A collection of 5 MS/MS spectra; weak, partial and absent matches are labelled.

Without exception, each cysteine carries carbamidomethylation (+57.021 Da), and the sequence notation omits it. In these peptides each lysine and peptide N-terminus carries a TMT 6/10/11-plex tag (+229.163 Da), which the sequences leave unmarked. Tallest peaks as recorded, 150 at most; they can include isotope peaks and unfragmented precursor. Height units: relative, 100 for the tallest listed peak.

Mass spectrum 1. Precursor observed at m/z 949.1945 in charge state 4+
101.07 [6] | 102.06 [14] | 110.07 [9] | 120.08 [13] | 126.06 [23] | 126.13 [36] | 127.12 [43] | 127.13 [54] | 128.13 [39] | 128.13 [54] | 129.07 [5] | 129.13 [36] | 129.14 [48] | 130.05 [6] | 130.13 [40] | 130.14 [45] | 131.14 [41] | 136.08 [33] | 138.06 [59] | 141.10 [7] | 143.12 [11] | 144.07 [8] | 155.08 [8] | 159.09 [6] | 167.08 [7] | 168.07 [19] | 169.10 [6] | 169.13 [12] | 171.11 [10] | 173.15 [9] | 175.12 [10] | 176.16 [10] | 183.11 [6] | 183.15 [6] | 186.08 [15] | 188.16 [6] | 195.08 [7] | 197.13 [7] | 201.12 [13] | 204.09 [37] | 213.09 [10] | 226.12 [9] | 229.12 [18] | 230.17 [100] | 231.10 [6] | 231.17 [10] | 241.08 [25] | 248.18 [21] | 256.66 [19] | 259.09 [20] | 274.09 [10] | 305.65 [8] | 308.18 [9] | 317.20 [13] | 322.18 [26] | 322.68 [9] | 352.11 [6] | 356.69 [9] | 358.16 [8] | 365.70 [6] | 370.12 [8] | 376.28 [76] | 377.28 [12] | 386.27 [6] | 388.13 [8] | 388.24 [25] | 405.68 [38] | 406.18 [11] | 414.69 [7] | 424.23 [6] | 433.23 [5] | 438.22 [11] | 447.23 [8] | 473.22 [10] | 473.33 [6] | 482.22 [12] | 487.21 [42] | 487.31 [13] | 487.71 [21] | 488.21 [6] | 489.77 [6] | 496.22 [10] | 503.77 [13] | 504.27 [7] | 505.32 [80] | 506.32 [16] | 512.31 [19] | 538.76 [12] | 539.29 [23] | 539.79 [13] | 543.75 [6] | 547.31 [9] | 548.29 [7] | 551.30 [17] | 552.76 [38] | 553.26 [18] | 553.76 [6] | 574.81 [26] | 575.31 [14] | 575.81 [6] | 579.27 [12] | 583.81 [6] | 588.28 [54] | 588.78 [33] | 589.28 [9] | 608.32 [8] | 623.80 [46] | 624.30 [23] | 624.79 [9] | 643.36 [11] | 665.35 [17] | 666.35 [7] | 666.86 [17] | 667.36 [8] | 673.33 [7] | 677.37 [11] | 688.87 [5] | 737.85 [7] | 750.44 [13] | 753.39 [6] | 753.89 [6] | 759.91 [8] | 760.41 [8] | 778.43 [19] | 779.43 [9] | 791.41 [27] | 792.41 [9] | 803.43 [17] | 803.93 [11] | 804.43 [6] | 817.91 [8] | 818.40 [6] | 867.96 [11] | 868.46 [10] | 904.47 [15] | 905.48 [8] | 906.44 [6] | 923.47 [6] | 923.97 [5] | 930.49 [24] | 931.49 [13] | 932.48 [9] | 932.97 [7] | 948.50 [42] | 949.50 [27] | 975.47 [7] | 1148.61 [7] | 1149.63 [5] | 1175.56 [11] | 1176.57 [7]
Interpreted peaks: nothing assigned
Possible identities: not identified
Observed mass: 3792.749 Da

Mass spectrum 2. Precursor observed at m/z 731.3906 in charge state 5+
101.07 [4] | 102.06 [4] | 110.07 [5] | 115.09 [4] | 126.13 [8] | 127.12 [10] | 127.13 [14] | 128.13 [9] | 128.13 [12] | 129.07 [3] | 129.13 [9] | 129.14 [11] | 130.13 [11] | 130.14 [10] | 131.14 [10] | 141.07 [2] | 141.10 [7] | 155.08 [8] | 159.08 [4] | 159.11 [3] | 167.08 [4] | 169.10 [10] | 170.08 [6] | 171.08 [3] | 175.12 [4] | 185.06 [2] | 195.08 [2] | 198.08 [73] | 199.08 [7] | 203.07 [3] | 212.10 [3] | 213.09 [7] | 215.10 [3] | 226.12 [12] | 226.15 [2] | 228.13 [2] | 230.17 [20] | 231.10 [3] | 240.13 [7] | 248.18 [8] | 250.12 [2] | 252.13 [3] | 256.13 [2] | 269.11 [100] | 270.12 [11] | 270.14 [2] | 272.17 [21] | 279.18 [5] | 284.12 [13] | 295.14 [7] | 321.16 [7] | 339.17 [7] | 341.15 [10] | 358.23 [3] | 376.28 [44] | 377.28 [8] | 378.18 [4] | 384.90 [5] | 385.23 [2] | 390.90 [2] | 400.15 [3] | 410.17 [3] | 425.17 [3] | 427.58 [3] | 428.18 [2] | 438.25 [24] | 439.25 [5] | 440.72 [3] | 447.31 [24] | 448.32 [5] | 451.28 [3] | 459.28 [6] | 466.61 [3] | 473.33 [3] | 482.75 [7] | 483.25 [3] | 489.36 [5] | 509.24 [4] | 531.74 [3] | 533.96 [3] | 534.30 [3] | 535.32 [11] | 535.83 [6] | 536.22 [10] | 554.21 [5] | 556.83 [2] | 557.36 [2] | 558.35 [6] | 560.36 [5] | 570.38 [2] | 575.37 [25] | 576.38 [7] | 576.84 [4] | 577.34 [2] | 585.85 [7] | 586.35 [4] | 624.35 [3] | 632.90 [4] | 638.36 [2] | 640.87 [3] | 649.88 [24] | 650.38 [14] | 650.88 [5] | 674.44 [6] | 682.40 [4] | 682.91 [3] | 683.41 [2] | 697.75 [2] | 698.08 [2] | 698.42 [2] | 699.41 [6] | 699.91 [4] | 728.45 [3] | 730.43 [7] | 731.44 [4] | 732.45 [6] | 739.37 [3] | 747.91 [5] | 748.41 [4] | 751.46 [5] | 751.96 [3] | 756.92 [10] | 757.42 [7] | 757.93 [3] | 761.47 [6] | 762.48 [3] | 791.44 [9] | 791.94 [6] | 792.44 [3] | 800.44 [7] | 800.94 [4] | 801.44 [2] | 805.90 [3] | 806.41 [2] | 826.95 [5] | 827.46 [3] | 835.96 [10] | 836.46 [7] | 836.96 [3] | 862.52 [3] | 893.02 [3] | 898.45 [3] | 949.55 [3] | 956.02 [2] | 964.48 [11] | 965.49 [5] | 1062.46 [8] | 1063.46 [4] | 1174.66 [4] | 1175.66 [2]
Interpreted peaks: nothing assigned
Possible identities: unassigned
Observed mass: 3651.917 Da

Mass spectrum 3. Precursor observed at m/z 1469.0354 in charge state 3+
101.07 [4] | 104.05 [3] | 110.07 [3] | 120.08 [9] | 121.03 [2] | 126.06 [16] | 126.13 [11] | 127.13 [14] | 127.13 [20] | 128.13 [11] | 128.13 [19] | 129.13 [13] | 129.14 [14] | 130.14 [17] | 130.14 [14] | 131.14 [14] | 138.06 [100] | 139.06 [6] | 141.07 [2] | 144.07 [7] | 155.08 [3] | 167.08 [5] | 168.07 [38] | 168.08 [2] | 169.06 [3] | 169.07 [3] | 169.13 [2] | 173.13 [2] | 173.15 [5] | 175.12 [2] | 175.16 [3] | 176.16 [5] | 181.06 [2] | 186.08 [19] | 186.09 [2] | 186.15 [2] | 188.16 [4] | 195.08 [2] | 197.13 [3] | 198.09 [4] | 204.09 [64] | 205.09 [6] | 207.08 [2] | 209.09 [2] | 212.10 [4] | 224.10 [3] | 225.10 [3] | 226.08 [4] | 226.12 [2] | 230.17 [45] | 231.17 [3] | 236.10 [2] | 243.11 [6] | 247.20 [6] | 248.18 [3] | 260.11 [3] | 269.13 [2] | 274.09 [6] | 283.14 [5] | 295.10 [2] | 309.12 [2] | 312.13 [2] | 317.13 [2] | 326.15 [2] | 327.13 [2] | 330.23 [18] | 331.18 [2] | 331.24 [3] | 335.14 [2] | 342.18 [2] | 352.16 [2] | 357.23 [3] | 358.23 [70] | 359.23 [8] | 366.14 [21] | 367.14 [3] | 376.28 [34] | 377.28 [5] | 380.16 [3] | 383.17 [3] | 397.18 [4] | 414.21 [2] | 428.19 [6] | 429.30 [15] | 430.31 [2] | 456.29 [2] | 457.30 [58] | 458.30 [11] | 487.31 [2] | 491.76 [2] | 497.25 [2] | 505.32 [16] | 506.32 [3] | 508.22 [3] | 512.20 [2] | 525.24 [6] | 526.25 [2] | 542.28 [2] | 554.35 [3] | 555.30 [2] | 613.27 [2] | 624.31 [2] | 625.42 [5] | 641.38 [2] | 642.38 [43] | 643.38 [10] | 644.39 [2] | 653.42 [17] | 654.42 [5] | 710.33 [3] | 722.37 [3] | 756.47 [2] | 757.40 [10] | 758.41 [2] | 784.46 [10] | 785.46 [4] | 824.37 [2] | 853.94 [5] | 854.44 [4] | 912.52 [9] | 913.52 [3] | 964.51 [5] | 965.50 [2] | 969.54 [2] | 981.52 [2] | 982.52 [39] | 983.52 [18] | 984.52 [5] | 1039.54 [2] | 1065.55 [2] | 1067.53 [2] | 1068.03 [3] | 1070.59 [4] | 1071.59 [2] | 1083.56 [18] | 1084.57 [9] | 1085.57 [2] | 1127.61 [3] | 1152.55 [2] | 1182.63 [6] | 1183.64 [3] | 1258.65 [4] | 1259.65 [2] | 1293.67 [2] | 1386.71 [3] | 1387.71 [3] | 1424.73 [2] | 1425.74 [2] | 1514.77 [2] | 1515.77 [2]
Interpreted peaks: nothing assigned
Possible identities: no reliable match
Observed mass: 4404.084 Da

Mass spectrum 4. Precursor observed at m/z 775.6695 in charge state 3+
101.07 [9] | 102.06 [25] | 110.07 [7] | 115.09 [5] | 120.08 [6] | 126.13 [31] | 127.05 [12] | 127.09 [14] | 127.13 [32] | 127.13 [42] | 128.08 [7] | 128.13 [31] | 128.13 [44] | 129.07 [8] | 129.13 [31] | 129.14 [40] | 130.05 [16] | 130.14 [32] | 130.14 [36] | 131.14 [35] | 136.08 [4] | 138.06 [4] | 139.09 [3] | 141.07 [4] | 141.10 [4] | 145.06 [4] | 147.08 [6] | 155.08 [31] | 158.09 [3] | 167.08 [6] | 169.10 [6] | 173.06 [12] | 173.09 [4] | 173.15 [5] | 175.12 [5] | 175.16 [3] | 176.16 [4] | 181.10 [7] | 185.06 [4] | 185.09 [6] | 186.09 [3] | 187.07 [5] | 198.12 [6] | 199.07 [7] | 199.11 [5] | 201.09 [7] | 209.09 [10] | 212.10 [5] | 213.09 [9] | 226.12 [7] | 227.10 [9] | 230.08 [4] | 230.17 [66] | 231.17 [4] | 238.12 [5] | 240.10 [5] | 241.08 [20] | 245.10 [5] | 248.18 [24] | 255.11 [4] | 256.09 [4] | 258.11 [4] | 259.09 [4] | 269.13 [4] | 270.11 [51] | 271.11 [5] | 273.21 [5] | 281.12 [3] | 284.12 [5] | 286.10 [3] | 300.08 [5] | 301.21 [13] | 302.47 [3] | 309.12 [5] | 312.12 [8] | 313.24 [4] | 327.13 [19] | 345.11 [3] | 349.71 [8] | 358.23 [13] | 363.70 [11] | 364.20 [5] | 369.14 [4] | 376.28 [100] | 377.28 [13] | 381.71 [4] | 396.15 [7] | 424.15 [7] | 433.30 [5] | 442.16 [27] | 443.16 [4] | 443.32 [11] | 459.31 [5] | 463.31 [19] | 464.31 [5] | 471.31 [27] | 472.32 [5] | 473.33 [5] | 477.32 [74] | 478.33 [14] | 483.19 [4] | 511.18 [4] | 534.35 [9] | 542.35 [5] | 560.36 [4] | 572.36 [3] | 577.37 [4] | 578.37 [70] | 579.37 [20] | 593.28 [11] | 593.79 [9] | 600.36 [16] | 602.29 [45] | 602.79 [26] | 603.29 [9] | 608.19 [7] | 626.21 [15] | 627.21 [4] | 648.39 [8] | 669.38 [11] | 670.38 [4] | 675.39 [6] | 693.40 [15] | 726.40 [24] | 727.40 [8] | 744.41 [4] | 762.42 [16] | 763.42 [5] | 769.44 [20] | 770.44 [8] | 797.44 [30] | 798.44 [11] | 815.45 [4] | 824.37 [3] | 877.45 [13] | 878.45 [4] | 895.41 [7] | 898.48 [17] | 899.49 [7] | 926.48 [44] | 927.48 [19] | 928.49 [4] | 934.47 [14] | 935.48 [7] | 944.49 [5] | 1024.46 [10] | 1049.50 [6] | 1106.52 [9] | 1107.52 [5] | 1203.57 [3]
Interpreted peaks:
376.28  y1+ +K
477.32  y2+ +T
578.37  y3+ +T
693.40  y4+ +D
301.21  b1+ +A
358.23  b2+ +G
471.31  b3+ +L
600.36  b4+ +E
824.37  b6+ +S(ph)G
895.41  b7+ +A
1024.46  b8+ +E
459.31  y2-H2O+
560.36  y3-H2O+
675.39  y4-H2O+
762.42  y5-H3PO4+
381.71  y5-H3PO4++
877.45  y6-H3PO4+
934.47  y7-H3PO4+
1049.50  y8-H3PO4+
1106.52  y9-H3PO4+
1203.57  y10-H3PO4+
602.29  y10-H3PO4++
669.38  b5-H3PO4+
726.40  b6-H3PO4+
797.44  b7-H3PO4+
926.48  b8-H3PO4+
273.21  a1+
443.32  a3+
572.36  a4+
101.07  int GA-CO
127.09  int PG-CO
129.07  int GA
145.06  int GD-CO
155.08  int PG
173.06  int GD
173.09  int AE-CO
199.11  int EP-CO
201.09  int AE
209.09  int EP-H2O
227.10  int EP
230.08  int GDG
240.10  int GAE-H2O
258.11  int GAE
270.11  int PGD
284.12  int EPG
327.13  int PGDG
345.11  int GDGD
442.16  int PGDGD
102.06  immonium E
230.17  tag ion
126.13  reporter ion
127.13  reporter ion
127.13  reporter ion
128.13  reporter ion
128.13  reporter ion
129.13  reporter ion
129.14  reporter ion
130.14  reporter ion
130.14  reporter ion
131.14  reporter ion
231.17  tag ion iso1
271.11  int PGD iso1
377.28  y1+ iso1
443.16  int PGDGD iso1
472.32  b3+ iso1
478.33  y2+ iso1
579.37  y3+ iso1
602.79  y10-H3PO4++ iso1
603.29  y10-H3PO4++ iso2
670.38  b5-H3PO4+ iso1
727.40  b6-H3PO4+ iso1
763.42  y5-H3PO4+ iso1
798.44  b7-H3PO4+ iso1
878.45  y6-H3PO4+ iso1
927.48  b8-H3PO4+ iso1
928.49  b8-H3PO4+ iso2
935.48  y7-H3PO4+ iso1
1107.52  y9-H3PO4+ iso1
Possible identities:
1. AGLES(ph)GAEPGDGDS(ph)DTTK	very strong, 99%
Elemental formula: C83[13C]8H149N21[15N]2O43P2
Bond coverage: 11 of 17
Observed mass: 2323.987 Da
Stretches of unproven order: S5-G6, P9-S14

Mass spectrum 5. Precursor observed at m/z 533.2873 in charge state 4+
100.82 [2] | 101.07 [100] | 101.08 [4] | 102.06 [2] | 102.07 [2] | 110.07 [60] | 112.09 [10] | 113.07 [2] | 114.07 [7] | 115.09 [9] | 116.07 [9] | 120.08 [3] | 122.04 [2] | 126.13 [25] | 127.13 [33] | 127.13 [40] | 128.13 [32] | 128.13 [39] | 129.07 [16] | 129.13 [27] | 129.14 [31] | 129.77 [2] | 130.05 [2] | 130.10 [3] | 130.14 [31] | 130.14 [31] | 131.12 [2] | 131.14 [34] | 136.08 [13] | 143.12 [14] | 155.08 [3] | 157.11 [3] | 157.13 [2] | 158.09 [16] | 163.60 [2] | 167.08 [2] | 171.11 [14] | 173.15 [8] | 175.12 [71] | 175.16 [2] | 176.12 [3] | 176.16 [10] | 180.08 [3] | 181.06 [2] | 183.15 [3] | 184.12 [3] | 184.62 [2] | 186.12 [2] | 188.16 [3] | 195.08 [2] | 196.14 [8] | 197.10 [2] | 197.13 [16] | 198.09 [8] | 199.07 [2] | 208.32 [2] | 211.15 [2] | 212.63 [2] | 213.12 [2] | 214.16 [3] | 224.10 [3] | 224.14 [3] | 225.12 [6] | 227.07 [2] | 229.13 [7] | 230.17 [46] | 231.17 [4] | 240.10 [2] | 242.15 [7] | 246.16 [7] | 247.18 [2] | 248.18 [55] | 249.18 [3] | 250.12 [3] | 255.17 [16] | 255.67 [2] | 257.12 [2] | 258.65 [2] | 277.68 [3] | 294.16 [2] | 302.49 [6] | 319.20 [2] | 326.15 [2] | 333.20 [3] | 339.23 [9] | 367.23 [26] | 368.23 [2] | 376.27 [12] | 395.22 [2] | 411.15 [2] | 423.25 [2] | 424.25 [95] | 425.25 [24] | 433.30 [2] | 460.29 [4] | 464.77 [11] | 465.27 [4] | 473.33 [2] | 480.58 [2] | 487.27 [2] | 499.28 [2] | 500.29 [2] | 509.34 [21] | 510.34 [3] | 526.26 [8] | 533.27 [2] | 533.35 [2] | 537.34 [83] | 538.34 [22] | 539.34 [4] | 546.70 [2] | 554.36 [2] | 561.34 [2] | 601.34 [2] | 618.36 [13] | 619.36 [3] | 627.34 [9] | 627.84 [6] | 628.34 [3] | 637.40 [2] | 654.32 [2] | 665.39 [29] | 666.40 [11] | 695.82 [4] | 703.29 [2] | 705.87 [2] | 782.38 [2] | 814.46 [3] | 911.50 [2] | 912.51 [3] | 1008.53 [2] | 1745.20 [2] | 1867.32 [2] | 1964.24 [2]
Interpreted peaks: nothing assigned
Possible identities: no confident match
Observed mass: 2129.120 Da

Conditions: The sample was prepared from Homo sapiens. The study examines how estrogen signaling in breast cancer cells acts upstream and downstream of mTORC1 by comparing phosphoproteomes of cells treated with estrogen alone or with estrogen plus the mTOR inhibitor rapamycin. The samples were TMT-labelled and pooled, and each run holds all conditions mixed. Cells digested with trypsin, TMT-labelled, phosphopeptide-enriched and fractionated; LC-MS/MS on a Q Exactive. Measured on Q Exactive.